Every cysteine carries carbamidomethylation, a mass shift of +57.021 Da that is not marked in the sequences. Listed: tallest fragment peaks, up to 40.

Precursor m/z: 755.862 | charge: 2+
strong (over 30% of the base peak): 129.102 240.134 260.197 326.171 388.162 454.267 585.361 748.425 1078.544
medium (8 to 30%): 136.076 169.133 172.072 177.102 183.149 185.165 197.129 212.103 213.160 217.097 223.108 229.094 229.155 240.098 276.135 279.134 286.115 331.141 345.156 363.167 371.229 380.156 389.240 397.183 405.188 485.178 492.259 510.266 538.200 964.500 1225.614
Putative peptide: GGNGFNSEYPVEKL
Posterior probability: 99%
Close rivals: nothing close
Mods: none; Elemental formula: C67H99N17O23; Calculated monoisotopic mass: 1509.7100 Da; Bonds covered: 8 of 13; Protein: Probable medium-chain specific acyl-CoA dehydrogenase 10, mitochondrial (acdh-10, Q22347); Residues whose order the peaks leave open: G1-N3, S7-E8, P10-V11, K13-L14
Annotated peaks: Imm-Y 136.076 | b(3) 229.094 | y(2) 260.197 | b(4) 286.115 | internal PVE 326.171 | y(3)-H2O 371.229 | y(3) 389.240 | internal PVEK 454.267 | y(5) 585.361 | y(6) 748.425 | y(8) 964.500 | y(9) 1078.544 | y(10) 1225.614

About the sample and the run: The sample was taken from Caenorhabditis elegans. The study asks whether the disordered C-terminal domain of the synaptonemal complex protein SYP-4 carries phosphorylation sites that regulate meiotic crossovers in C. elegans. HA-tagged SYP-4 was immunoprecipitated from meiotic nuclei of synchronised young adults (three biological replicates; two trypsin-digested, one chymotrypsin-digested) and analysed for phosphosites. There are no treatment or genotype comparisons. Sample conditions: strain: syp-4::ha(ie29); gfp::cosa-1(meIs8); genotype: HA-tagged SYP-4, GFP-tagged COSA-1; material: meiotic nuclei from germline; time: young adult (48 hours after L1); medium: peptone-enriched nematode growth medium with E. coli OP50; treatment: bait: anti-HA antibody (SYP-4::HA); extract: anti-HA immunoprecipitation, in-gel digestion. Cleaved with chymotrypsin.